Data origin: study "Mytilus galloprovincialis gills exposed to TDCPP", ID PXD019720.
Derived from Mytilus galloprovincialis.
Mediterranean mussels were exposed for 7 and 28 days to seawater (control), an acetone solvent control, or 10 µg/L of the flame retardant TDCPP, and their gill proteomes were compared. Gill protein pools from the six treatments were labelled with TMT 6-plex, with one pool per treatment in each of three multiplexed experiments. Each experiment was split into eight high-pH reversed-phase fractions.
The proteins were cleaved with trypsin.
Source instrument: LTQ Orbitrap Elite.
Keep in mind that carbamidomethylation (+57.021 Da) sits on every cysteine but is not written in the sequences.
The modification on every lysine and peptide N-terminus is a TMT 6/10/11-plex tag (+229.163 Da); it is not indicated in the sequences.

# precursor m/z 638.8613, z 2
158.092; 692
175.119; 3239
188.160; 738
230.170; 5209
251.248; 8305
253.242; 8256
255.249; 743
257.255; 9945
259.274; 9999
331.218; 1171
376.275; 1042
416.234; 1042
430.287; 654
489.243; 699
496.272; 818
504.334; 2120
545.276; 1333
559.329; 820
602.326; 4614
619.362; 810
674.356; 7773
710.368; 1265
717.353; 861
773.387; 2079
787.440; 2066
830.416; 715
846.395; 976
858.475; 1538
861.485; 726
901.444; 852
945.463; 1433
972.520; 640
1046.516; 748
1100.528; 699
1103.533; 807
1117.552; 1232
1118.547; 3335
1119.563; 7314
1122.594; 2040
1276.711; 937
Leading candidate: ADELDGAK
Match confidence: secure
Modified residues: only the fixed ones
Molecular formula: C49[13C]8H95N11[15N]2O19
Calculated monoisotopic mass: 1275.7076 Da
Precursor mass error: +0.3 ppm
Explained intensity: 17%
Bond coverage: 6 of 7
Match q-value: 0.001
Source protein: Spectrin beta chain (MGAL_10B079156, A0A8B6DFL6)
Location: 2162-2169
Protein's organism: Mytilus galloprovincialis
Observed mass: 1275.708 Da
Order taken from the database: A1-D2
Ion assignments: 230.170 whole tag; 376.275 y1; 416.234 b2; 430.287 y2-NH3; 504.334 y3; 545.276 b3; 619.362 y4; 773.387 b5; 830.416 b6; 861.485 y6; 901.444 b7; 1276.711 prec